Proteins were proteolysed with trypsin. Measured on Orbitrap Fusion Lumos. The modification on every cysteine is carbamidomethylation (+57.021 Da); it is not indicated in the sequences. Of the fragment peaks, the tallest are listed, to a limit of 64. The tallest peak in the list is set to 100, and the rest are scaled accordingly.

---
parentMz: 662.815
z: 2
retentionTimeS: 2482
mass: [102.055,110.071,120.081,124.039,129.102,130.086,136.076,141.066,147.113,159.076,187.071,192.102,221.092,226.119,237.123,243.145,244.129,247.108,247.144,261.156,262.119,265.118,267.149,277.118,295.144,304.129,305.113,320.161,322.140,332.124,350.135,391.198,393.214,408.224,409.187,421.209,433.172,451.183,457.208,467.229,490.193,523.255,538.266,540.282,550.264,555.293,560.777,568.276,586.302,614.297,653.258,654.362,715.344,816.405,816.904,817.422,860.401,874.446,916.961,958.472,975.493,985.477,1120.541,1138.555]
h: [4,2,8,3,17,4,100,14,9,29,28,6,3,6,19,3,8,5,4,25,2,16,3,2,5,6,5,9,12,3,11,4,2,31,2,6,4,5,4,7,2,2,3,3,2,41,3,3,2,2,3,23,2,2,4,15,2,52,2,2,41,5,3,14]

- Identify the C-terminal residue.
  That is lysine (K).

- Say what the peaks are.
  y1 = 147.11 | y2 = 261.16 | y3 = 408.22 | y4 = 555.29 | y5 = 654.36 | y6 = 817.42 | y7 = 874.45 | y8 = 975.49 | y9 = 1138.56 | b2 = 187.07 | b3 = 350.14 | b4 = 451.18 | y1-H2O = 129.10 | y1-NH3 = 130.09 | y2-H2O = 243.15 | y2-NH3 = 244.13 | y3-NH3 = 391.20 | y4-NH3 = 538.27 | y8-NH3 = 958.47 | y9-H2O = 1120.54 | y9-H2O 2+ = 560.78 | b3-H2O = 332.12 | b4-H2O = 433.17 | b5-H2O = 490.19 | b6-H2O = 653.26 | a2 = 159.08 | a3 = 322.14 | GY internal = 221.09 | YT-CO internal = 237.12 | YT-H2O internal = 247.11 | VF internal = 247.14 | FN internal = 262.12 | YT internal = 265.12 | FF-CO internal = 267.15 | FF internal = 295.14 | GYV internal = 320.16 | FFN internal = 409.19 | TGYV internal = 421.21 | GYVF internal = 467.23 | Imm-E = 102.06 | Imm-F = 120.08 | Imm-Y = 136.08

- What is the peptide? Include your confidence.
  1. GEYTGYVFFNK (prob. 0.99)